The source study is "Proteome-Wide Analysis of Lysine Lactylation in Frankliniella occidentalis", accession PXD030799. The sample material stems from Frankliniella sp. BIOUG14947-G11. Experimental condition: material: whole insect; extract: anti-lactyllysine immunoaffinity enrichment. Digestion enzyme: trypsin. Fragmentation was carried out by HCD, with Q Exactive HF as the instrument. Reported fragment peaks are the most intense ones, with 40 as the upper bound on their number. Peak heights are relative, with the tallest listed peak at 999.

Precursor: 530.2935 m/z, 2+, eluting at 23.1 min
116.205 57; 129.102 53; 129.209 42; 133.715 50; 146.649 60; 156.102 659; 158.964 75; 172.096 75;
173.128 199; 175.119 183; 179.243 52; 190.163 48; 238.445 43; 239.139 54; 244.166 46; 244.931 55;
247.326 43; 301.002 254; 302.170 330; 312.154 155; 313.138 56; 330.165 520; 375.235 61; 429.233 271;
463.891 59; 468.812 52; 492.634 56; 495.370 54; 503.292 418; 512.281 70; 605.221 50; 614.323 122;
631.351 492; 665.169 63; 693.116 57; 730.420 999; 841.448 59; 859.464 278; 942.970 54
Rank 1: K[+72.0211]EVQGASLR (prob. 0.90)
Calculated monoisotopic mass: 1058.5720 Da
Intensity explained: 64%
Bond coverage: 6 of 8
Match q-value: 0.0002
Source protein: Glycerol-3-phosphate dehydrogenase (LOC113204853, A0A9C6U246)
Protein positions: 260-268
Measured neutral mass: 1058.572 Da
Order not shown by the fragments: G5-A6, S7-L8
Marked peaks: 173.128 is a1, 175.119 is y1, 302.170 is a2, 312.154 is b2-18, 313.138 is b2-17, 330.165 is b2, 375.235 is y3, 429.233 is b3, 503.292 is y5, 631.351 is y6, 730.420 is y7, 841.448 is y8-18, 859.464 is y8